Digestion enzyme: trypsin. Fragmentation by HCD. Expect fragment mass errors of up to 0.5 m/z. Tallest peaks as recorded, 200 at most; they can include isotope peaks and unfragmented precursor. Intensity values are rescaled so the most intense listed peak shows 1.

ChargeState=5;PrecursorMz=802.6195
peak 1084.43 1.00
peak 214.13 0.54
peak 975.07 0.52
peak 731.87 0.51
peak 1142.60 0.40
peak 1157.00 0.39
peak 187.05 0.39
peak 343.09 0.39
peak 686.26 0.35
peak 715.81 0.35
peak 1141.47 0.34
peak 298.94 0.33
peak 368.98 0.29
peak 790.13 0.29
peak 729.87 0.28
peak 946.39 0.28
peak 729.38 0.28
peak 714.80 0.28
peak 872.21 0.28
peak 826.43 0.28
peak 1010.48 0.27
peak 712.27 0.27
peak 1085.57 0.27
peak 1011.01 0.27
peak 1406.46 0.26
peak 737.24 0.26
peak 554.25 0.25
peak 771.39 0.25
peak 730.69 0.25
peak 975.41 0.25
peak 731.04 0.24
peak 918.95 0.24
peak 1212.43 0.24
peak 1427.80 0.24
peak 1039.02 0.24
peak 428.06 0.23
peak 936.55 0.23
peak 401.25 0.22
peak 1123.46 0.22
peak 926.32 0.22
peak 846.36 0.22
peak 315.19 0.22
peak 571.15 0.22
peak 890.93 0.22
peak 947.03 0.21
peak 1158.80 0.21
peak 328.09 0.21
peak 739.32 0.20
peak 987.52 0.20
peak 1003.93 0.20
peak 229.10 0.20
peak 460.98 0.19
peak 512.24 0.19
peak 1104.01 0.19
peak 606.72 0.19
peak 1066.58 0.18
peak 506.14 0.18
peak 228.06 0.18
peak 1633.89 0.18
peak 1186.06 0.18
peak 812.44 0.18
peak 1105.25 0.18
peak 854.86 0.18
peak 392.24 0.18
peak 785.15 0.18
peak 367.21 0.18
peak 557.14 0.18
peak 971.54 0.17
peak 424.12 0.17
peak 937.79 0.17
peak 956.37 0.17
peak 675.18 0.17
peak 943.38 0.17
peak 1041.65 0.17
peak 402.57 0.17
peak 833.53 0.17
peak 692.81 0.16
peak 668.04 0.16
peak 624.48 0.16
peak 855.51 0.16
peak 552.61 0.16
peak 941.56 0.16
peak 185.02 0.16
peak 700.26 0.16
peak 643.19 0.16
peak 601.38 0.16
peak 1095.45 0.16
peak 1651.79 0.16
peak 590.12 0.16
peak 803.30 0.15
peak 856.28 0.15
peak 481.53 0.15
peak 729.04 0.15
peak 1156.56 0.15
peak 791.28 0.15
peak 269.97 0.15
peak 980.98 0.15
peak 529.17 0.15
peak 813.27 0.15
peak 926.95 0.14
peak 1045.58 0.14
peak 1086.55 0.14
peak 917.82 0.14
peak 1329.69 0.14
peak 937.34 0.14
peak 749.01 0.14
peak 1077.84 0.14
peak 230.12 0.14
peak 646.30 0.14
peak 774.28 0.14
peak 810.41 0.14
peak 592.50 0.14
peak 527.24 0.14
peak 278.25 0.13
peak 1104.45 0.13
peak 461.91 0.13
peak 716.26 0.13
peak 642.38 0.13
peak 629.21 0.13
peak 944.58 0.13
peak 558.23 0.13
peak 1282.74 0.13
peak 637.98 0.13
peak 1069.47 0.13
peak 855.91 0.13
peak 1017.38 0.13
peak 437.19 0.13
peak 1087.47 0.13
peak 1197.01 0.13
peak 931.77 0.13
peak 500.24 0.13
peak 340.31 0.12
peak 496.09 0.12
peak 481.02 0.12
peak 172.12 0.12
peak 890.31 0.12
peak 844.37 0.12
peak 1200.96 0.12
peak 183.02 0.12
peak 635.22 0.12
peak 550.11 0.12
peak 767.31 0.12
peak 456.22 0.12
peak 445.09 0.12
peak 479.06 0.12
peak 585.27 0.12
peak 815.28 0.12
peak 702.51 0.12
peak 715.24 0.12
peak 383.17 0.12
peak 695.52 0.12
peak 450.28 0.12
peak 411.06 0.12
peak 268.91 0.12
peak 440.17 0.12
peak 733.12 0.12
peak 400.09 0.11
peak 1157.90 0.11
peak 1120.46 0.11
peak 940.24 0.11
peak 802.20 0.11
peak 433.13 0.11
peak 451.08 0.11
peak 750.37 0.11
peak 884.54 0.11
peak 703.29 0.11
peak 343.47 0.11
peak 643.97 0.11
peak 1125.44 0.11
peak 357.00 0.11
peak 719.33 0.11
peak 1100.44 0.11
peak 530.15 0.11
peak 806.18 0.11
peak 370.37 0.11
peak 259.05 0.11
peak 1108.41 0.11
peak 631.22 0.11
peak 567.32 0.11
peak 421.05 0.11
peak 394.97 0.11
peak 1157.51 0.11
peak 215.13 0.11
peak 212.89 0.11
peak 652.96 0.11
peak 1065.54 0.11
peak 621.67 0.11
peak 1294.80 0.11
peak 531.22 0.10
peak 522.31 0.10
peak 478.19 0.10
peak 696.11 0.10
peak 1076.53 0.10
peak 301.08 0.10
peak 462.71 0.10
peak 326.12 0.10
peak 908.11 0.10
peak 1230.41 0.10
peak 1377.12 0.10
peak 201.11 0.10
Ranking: not identified
Precursor neutral mass: 4008.061 Da